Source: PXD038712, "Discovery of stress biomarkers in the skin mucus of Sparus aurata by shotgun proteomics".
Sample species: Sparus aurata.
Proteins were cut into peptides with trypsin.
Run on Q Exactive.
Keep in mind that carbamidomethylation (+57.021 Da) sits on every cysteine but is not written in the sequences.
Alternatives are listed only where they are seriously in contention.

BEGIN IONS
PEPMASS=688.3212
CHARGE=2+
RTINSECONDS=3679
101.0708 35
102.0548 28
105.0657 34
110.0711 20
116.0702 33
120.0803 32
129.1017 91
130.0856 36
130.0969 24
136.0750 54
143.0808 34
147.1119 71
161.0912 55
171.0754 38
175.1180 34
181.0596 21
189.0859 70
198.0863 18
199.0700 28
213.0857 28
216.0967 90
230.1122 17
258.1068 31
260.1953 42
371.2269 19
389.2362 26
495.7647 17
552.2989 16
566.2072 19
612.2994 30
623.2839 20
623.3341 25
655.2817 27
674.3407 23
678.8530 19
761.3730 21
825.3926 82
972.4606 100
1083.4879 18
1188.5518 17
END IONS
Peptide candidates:
  STSQFSDAYEIK [very high, 99%]
Monoisotopic mass: 1374.6303 Da | Precursor error: -1.8 ppm | Explained intensity: 68% | Bonds covered: 8 of 11 | Protein match: Ribosomal protein S6 kinase (RPS6KA3, A0A671X2C1) | Organism: Sparus aurata | Measured neutral mass: 1374.628 Da | Order not fixed by the main ion series: S1-T2, S3-Q4, S6-D7
Peak assignments: 101.07: imm Q, 102.05: imm E, 120.08: imm F, 129.10: y1-H2O, 130.09: y1-NH3, 136.08: imm Y, 147.11: y1, 161.09: a2, 171.08: b2-H2O, 189.09: b2, 198.09: int. SQ-H2O, 216.10: int. SQ, 258.11: b3-H2O, 260.20: y2, 371.23: y3-H2O, 389.24: y3, 552.30: y4, 623.33: y5, 825.39: y7, 972.46: y8, 1083.49: y9-NH3